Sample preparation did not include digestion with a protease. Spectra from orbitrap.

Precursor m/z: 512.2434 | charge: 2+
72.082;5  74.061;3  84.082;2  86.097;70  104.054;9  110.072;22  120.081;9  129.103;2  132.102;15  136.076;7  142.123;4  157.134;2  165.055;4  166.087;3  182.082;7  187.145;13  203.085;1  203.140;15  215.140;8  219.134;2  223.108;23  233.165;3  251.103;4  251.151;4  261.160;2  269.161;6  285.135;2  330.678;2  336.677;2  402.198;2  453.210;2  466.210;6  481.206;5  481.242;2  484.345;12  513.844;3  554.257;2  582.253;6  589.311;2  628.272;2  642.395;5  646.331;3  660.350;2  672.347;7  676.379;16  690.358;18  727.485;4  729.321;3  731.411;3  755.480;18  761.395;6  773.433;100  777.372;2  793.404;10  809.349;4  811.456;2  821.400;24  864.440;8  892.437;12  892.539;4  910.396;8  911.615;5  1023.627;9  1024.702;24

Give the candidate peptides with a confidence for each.
ITDDLHFY
Certainty: very likely

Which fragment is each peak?
182.082	y1
466.210	y3
809.349	y6
910.396	y7
215.140	b2
187.145	a2
481.206	int DDLH
74.061	immonium T
86.097	immonium L/I
110.072	immonium H
120.081	immonium F
136.076	immonium Y

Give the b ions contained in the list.
b2.